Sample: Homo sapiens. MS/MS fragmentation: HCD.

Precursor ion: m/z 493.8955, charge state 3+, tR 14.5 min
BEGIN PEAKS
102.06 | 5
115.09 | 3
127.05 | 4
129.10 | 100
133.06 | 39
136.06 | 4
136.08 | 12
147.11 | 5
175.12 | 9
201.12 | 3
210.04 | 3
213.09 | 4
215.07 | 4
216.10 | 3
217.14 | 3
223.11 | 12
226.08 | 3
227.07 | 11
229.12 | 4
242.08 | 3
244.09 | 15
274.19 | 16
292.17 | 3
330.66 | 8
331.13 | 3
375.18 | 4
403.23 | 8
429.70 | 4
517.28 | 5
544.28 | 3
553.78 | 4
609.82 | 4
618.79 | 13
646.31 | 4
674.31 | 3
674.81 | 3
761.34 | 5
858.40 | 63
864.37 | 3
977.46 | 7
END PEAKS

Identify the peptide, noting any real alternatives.
DQSYKPDENEVR
Match confidence: 0.99

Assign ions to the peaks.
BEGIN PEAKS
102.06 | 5 [immonium E]
115.09 | 3 [n/a]
127.05 | 4 [n/a]
129.10 | 100 [n/a]
133.06 | 39 [n/a]
136.06 | 4 [n/a]
136.08 | 12 [immonium Y]
147.11 | 5 [n/a]
175.12 | 9 [y1+]
201.12 | 3 [int. EV-CO]
210.04 | 3 [n/a]
213.09 | 4 [int. PD]
215.07 | 4 [n/a]
216.10 | 3 [a2+]
217.14 | 3 [n/a]
223.11 | 12 [n/a]
226.08 | 3 [b2-H2O+]
227.07 | 11 [b2-NH3+]
229.12 | 4 [int. EV]
242.08 | 3 [n/a]
244.09 | 15 [b2+]
274.19 | 16 [y2+]
292.17 | 3 [int. YK]
330.66 | 8 [n/a]
331.13 | 3 [b3+]
375.18 | 4 [n/a]
403.23 | 8 [y3+]
429.70 | 4 [y7++]
517.28 | 5 [y4+]
544.28 | 3 [n/a]
553.78 | 4 [n/a]
609.82 | 4 [n/a]
618.79 | 13 [y10++]
646.31 | 4 [y5+]
674.31 | 3 [y11-NH3++]
674.81 | 3 [y11-NH3++ iso1]
761.34 | 5 [y6+]
858.40 | 63 [y7+]
864.37 | 3 [n/a]
977.46 | 7 [n/a]
END PEAKS